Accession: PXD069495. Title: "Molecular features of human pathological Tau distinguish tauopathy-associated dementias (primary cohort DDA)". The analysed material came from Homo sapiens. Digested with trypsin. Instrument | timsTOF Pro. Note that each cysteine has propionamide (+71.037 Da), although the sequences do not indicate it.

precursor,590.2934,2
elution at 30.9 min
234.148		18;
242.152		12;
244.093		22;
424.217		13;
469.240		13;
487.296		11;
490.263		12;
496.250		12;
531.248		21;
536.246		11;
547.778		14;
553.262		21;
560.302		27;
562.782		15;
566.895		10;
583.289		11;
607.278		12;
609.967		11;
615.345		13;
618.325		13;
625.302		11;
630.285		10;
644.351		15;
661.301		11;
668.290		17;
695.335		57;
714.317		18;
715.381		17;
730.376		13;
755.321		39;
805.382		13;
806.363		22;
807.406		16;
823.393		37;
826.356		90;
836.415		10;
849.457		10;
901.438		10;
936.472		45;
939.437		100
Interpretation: DQLQAQDFSK (almost certain)
Elemental formula: C50H78N14O19; Calculated mass: 1178.5568 Da; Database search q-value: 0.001; From protein: EH domain-containing protein 3 (EHD3, Q9NZN3); Residues: 361-370; Taxon: Homo sapiens; Neutral mass: 1178.572 Da; Residues the ladder does not order: D1-Q2, A5-Q6, D7-F8, S9-K10
Peak assignments:
- 695.335: y6
- 936.472: y8
- 823.393: y7
- 806.363: y7-NH3
- 244.093: b2
- 234.148: y2
- 805.382: y7-H2O
- 607.278: y5-NH3
- 496.250: y4